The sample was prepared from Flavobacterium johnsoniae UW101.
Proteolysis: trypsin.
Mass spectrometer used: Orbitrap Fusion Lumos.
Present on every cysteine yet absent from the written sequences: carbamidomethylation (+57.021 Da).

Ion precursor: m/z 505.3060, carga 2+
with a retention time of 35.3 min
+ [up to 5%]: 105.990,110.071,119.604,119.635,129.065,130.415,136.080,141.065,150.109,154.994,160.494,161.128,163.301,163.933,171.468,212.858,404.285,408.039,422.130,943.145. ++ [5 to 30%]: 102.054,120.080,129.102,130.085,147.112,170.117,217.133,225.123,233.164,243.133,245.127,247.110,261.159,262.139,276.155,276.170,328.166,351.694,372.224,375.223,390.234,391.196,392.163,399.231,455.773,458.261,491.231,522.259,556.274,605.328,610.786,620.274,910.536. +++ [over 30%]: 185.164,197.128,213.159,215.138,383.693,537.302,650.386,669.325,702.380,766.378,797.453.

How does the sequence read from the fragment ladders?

Precursor (2+) at m/z 505.3060: neutral mass 1008.597 Da.

y ions read from the C-terminal end; the starting point is water plus a proton (19.018):
y1 147.112: +128.094 = K
y2 262.139: +115.027 = D
y3 390.234: +128.095 = K
y4 537.302: +147.068 = F
y5 650.386: +113.084 = L/I
y6 797.453: +147.067 = F
y7 910.536: +113.083 = L/I
From the last y ion to the intact peptide (MH+): 99.07 = V

The spectrum is assigned to VLFIFKDK, calculated mass 1008.601 Da. These steps cannot tell L from I.

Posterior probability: 0.99
Fragment annotation:
imm F: 120.080
y1-H2O: 129.102
y1-NH3: 130.085
y1: 147.112
a2: 185.164
b2: 213.159
y2: 262.139
y3-H2O: 372.224
y3: 390.234
internal FKD: 391.196
y6++: 399.231
y7++: 455.773
y4: 537.302
y5: 650.386
y6: 797.453
y7: 910.536